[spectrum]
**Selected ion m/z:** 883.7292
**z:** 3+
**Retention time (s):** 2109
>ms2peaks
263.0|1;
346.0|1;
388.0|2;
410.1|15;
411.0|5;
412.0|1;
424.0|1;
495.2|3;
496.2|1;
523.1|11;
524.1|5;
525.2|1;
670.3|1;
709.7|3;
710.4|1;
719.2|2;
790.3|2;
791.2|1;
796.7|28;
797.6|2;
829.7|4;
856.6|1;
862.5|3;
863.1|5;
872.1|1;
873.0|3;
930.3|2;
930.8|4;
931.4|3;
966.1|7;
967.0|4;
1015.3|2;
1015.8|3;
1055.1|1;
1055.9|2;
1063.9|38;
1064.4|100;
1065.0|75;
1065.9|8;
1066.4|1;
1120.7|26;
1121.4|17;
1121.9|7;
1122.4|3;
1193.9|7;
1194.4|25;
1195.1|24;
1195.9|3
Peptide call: YVM(ox)LPVADQYDCITHYEGSTCPK
Estimated confidence: highly likely
Calculated monoisotopic mass: 2648.1597 Da
Mass error: +2.3 ppm
Explained intensity: 47%
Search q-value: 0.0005
Protein: Haptoglobin-related protein (HPR, P00739)
Identified fragments: 410.1 b3; 411.0 b3 M+1; 495.2 a4; 523.1 b4; 524.1 b4 M+1; 709.7 y19+++; 796.7 y21+++; 873.0 y15++; 930.8 y16++; 966.1 y17++; 1015.8 y18++; 1064.4 y19++; 1120.7 y20++; 1193.9 y21++

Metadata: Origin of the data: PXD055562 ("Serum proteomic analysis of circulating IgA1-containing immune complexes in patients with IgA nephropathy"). Taxon: Homo sapiens. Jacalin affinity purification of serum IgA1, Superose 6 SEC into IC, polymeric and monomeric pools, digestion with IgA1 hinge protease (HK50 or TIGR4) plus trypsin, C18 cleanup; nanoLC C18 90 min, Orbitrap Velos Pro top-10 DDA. Digested with trypsin. The instrument in this experiment was LTQ Orbitrap Velos. Fragments were measured at unit resolution, so match them within 0.5 m/z.